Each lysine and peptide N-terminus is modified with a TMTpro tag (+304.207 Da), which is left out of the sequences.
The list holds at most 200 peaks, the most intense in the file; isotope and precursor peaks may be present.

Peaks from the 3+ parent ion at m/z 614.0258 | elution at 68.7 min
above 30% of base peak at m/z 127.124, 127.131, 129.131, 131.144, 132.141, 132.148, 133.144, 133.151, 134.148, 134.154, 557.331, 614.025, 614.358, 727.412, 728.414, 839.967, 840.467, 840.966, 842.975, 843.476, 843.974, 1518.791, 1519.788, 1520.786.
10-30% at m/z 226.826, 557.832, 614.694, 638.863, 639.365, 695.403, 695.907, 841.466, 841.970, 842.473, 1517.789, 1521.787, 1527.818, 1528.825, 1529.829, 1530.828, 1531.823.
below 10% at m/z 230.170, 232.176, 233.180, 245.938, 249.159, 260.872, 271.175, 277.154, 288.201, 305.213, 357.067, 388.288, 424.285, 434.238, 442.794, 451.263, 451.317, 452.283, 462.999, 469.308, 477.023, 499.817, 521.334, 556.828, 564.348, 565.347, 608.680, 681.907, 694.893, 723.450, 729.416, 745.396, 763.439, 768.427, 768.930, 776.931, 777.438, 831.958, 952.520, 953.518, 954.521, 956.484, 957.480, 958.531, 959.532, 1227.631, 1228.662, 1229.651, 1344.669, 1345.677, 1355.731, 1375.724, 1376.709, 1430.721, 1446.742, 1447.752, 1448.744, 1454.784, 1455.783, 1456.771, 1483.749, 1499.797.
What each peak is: 127.124 reporter ion; 127.131 reporter ion; 129.131 reporter ion; 131.144 reporter ion; 132.141 reporter ion; 132.148 reporter ion; 133.144 reporter ion; 133.151 reporter ion; 134.148 reporter ion; 134.154 reporter ion; 271.175 y2-NH3; 288.201 y2; 305.213 cleaved tag; 424.285 a1; 434.238 y3-NH3; 442.794 b2++; 451.263 y3; 452.283 b1; 499.817 b3++; 557.331 b4++; 557.832 b4++ 13C; 564.348 y4; 565.347 y4 13C; 614.025 precursor+++; 614.358 precursor+++ 13C; 614.694 precursor+++ 13C2; 638.863 b5++; 639.365 b5++ 13C; 694.893 y8++; 695.403 b6++; 695.907 b6++ 13C; 727.412 y5; 728.414 y5 13C; 729.416 y5 13C2; 768.427 b7-NH3++; 768.930 b7-NH3++ 13C; 776.931 b7++; 777.438 b7++ 13C; 956.484 y7
Top hit: FKNDYLYLR
Conf.: confident, 99%
PTMs: only the fixed ones | Calculated mass: 1839.0540 Da | Mass error: +0.9 ppm | Share of listed intensity explained: 58% | Bonds covered: 7 of 8 | Protein: Protein GrpE (grpE, Q6MGQ3) | Protein's organism: Bdellovibrio bacteriovorus | Stretches of unproven order: L8-R9

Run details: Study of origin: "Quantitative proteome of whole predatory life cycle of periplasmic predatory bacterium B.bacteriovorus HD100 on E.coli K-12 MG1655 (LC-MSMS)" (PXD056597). Sample species: Bdellovibrio bacteriovorus HD100. Sample conditions: strain: HD100 and K-12 MG1655; material: cell pellet; genotype: wild type; medium: Ca/HEPES buffer. The enzyme used for digestion was trypsin. Instrument used: Orbitrap Fusion Lumos.